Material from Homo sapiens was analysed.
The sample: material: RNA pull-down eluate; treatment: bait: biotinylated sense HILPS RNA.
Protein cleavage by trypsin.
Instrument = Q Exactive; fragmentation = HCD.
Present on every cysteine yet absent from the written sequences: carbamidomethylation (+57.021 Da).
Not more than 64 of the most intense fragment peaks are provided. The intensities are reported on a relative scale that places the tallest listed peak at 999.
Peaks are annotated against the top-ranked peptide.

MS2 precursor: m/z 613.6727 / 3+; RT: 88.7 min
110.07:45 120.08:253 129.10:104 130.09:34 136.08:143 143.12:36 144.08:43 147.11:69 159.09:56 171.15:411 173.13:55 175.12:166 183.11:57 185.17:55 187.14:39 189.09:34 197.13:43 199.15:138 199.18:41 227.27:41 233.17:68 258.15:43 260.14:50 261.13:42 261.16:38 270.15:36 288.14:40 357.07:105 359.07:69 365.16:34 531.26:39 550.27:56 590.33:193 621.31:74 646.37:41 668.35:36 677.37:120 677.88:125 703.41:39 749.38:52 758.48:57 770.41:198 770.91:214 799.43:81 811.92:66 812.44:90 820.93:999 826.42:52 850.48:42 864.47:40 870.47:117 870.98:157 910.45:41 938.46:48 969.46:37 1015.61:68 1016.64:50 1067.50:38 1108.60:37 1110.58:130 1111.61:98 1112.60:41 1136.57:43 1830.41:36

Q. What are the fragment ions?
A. 175.12 [y(1) +R] | 590.33 [y(6)] | 703.41 [y(7) +L] | 850.48 [y(8) +F] | 1110.58 [y(10) +PY] | 677.37 [y(12)++ +SR] | 770.41 [y(13)++ +W] | 820.93 [y(14)++ +T] | 870.47 [y(15)++ +V] | 199.15 [b(2) +VV] | 258.15 [y(5)-H2O++] | 811.92 [y(14)-H2O++] | 812.44 [y(14)-NH3++] | 171.15 [a(2)] | 233.17 [internal FL-CO] | 260.14 [internal TW-CO] | 261.13 [internal PY] | 261.16 [internal FL] | 288.14 [internal TW] | 120.08 [Imm-F] | 136.08 [Imm-Y] | 159.09 [Imm-W] | 677.88 [y(12)++ M+1] | 770.91 [y(13)++ M+1] | 870.98 [y(15)++ M+1]

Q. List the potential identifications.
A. VVTWSRPYFLGTGSIR
Certainty: almost certain

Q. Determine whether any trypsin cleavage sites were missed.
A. The peptide contains none.

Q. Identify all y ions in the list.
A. y1, y6, y7, y8, y10, y12, y13, y14 and y15.

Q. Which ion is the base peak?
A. m/z 820.93 = y(14)++; the last 14 residues (TWSRPYFLGTGSIR), charge 2+.

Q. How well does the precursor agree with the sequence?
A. Compared with the calculated m/z (613.6686), the error amounts to +6.7 ppm.